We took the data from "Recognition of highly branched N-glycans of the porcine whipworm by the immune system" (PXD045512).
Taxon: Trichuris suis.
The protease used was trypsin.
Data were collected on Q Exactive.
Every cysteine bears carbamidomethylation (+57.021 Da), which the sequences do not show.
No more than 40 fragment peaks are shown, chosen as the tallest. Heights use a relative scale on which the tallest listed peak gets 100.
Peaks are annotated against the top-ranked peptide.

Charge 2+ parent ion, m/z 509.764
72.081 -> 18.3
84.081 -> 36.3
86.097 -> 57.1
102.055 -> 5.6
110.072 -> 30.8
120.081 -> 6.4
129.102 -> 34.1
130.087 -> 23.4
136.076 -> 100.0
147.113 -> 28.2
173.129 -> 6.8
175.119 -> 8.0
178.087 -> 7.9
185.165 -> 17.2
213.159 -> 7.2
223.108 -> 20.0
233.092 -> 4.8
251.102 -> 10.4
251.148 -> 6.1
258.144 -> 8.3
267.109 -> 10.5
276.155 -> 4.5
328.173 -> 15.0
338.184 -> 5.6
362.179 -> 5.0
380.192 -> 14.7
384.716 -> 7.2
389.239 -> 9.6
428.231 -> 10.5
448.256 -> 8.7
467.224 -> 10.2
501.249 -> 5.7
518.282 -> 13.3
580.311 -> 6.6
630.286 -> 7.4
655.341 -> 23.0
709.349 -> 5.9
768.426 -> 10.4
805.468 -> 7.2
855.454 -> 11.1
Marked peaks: 84.081 K-NH3 immonium, 86.097 L/I immonium, 102.055 E immonium, 110.072 H immonium, 129.102 y(1)-H2O+, 130.087 y(1)-NH3+, 136.076 Y immonium, 147.113 y(1)+, 223.108 a(2)+, 233.092 b(2)-H2O+, 251.102 b(2)+, 251.148 int LH, 258.144 y(2)-H2O+, 267.109 int HE, 276.155 y(2)+, 328.173 y(5)++, 338.184 int SLH, 380.192 int LHE, 384.716 y(6)++, 389.239 y(3)+, 428.231 y(7)++, 467.224 int SLHE, 501.249 b(4)+, 518.282 y(4)+, 630.286 b(5)+, 655.341 y(5)+, 768.426 y(6)+, 855.454 y(7)+
Top hit: YSLHELEK
Certainty: 99%
Elemental formula: C46H71N11O15; Intensity explained: 83%; Cleavages seen: 7 of 7; Stretches of unproven order: none